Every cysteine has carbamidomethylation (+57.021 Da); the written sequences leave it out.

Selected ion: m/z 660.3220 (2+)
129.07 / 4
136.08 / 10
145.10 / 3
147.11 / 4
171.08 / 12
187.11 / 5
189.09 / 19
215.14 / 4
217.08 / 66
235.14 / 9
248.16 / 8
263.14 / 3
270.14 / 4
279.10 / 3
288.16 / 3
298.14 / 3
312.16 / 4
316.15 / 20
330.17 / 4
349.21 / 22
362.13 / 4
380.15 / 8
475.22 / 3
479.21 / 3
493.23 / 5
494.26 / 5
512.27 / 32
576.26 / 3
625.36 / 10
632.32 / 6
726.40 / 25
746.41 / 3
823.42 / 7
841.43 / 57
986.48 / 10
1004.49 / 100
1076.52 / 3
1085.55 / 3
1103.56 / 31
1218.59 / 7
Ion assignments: 147.11 [y1 +K], 248.16 [y2 +T], 349.21 [y3 +T], 512.27 [y4 +Y], 625.36 [y5 +I], 726.40 [y6 +T], 841.43 [y7 +D], 1004.49 [y8 +Y], 1103.56 [y9 +V], 1218.59 [y10 +D], 217.08 [b2 +TD], 316.15 [b3 +V], 479.21 [b4 +Y], 494.26 [y4-H2O], 823.42 [y7-H2O], 986.48 [y8-H2O], 1085.55 [y9-H2O], 298.14 [b3-H2O], 189.09 [a2], 288.16 [a3], 215.14 [TI internal], 235.14 [VY-CO internal], 263.14 [VY internal], 279.10 [YD internal], 312.16 [DTI-H2O internal], 330.17 [DTI internal], 362.13 [YDT-H2O internal], 380.15 [YDT internal], 493.23 [YDTI internal], 136.08 [immonium Y]
Matches: {"TDVYDTIYTTK": 0.99}
Elemental formula: C59H90N12O22
Mass error: +0.1 ppm
Explained intensity: 92%
Protein: omega-amidase (LOC113493809, A0A7E5VHE9)
Organism: Trichoplusia ni
Observed mass: 1318.629 Da
Stretches of unproven order: none

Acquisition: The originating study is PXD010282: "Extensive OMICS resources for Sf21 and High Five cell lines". Organisms in this study: Spodoptera frugiperda and Trichoplusia ni. Experimental condition: strain: High Five; material: cells; extract: tryptic peptides, high pH reversed-phase prefractionated; method: MaxQuant Andromeda peak list, HCD FTMS. The digesting enzyme was trypsin. The software merged each recognised isotope cluster into one peak at charge 1.